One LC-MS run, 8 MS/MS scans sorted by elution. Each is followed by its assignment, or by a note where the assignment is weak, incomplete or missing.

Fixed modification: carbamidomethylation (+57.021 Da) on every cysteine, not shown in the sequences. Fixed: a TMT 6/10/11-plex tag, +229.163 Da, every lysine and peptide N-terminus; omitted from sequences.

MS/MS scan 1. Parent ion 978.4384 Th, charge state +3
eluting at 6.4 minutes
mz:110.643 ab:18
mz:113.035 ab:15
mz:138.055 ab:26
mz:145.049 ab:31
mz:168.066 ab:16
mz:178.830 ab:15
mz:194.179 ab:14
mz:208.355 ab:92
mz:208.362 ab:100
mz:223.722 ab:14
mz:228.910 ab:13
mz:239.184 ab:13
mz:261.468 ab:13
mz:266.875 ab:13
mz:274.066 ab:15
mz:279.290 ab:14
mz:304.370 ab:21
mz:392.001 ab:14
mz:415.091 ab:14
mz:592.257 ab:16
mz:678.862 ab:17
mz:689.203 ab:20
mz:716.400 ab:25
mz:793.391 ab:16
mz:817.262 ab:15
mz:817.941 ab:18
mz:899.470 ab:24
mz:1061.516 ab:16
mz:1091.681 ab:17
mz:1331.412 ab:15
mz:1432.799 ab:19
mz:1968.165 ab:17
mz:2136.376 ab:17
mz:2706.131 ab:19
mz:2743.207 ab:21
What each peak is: none
Ranked matches: unknown
Neutral mass: 2932.293 Da

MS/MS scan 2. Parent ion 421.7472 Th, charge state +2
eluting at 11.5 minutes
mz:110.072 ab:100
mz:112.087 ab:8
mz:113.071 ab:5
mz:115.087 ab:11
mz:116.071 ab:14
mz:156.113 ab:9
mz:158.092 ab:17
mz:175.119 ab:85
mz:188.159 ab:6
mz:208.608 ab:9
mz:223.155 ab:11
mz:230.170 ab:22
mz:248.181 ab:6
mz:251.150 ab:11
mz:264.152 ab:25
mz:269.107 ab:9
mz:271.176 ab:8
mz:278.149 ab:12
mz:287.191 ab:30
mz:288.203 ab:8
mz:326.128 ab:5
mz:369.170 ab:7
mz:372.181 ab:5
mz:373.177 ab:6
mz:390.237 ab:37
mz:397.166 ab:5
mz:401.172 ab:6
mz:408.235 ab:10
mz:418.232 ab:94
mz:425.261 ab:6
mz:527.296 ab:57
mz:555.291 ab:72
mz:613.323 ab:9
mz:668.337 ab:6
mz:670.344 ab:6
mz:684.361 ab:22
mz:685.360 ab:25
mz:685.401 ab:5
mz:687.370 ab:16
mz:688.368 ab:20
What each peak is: none
Ranked matches: not identified
Neutral mass: 841.480 Da

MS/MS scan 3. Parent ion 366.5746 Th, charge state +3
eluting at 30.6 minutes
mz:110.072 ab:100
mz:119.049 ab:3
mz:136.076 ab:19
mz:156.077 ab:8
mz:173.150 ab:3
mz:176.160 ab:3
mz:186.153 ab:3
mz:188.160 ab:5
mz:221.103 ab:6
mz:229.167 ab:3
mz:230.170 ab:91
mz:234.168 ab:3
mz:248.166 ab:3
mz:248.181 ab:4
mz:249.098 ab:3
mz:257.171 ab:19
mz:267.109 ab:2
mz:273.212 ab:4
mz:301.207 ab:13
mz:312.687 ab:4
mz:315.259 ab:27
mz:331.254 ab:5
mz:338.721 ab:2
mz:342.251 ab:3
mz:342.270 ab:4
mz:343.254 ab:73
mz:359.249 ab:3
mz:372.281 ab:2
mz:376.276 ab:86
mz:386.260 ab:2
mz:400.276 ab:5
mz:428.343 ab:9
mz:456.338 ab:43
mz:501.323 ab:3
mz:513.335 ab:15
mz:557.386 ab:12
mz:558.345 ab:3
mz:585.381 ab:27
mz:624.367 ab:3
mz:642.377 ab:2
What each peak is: none
Ranked matches: unassigned
Neutral mass: 1096.702 Da

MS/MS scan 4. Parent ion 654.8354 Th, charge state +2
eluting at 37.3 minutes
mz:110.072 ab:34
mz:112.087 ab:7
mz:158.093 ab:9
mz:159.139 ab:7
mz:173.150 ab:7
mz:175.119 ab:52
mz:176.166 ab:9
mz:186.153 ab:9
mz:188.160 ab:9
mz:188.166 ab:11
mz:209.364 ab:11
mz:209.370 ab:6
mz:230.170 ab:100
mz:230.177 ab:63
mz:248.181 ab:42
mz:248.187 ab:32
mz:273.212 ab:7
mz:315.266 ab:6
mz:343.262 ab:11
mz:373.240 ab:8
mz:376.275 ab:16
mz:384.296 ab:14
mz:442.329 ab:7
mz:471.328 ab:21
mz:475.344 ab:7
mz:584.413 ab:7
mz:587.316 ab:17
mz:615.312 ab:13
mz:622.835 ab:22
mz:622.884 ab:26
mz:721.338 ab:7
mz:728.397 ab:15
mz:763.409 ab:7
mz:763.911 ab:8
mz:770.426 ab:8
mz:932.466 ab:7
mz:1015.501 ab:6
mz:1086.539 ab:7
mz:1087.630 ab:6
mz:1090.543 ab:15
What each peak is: none
Ranked matches: unknown
Neutral mass: 1307.656 Da

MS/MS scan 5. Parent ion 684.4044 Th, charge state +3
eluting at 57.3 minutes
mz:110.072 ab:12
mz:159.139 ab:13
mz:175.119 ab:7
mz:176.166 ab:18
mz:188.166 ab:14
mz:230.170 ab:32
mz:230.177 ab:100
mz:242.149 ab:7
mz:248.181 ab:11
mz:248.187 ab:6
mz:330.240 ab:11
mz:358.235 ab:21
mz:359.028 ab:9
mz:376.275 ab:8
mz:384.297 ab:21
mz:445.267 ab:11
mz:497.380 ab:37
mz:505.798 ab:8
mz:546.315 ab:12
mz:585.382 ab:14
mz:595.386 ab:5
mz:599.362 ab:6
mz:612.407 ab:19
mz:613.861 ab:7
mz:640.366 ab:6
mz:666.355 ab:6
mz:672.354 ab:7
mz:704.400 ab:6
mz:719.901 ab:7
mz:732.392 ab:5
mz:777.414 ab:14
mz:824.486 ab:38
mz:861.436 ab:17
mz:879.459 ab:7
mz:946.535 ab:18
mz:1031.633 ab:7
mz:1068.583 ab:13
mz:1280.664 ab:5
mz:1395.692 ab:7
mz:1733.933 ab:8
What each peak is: none
Ranked matches: no confident match
Neutral mass: 2050.191 Da

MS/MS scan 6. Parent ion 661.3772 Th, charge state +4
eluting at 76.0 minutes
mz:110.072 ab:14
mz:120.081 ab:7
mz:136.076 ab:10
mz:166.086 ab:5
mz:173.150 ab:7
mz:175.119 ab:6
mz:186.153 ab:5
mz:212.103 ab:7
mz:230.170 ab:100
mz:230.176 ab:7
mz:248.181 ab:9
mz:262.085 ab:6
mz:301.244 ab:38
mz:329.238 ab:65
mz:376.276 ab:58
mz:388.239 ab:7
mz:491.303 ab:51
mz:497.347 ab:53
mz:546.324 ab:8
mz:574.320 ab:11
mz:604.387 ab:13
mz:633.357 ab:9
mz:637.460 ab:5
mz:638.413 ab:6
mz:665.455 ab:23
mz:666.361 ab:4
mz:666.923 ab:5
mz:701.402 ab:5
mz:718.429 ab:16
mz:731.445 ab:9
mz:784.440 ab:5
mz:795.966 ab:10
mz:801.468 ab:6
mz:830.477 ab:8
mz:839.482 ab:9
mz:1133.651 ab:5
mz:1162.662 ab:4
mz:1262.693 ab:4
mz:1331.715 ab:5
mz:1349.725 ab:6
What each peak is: none
Ranked matches: no reliable match
Neutral mass: 2641.480 Da

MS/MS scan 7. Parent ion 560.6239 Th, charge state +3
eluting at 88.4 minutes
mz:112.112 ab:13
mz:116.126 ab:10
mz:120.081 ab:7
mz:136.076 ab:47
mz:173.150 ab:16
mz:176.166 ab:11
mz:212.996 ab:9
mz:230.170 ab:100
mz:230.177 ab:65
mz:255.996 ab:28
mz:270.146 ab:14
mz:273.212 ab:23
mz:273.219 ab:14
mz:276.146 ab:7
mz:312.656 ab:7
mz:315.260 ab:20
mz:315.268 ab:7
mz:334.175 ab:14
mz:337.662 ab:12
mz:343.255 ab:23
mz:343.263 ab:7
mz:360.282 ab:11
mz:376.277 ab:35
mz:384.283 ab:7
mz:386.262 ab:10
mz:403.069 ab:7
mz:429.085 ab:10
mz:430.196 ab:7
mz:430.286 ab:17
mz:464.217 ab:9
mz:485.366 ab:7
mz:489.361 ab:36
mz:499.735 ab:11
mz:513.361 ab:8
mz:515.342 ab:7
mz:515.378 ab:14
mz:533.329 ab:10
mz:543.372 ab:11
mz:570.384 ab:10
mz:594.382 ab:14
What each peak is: none
Ranked matches: none found
Neutral mass: 1678.850 Da

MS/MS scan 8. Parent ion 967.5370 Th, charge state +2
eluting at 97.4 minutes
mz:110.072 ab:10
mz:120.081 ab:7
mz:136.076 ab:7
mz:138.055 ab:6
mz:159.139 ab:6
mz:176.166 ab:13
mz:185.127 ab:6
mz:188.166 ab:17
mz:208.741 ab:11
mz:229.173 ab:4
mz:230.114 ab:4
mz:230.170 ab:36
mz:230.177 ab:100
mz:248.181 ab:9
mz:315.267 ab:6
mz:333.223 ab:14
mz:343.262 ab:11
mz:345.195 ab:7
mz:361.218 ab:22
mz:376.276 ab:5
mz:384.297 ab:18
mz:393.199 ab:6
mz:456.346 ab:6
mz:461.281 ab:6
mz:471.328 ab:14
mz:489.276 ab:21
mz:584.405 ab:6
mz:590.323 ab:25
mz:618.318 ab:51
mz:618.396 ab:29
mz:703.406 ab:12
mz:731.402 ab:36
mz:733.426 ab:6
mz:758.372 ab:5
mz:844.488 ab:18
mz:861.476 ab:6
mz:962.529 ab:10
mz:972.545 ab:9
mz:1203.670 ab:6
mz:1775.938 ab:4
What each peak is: none
Ranked matches: unidentified
Neutral mass: 1933.059 Da

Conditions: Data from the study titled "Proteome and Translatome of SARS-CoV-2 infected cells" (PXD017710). This sample is of Homo sapiens origin. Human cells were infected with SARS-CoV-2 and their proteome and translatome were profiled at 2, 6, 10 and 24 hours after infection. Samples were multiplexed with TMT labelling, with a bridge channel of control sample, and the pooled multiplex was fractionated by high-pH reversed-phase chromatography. Protease: trypsin. How were the spectra acquired? On Q Exactive HF, using HCD.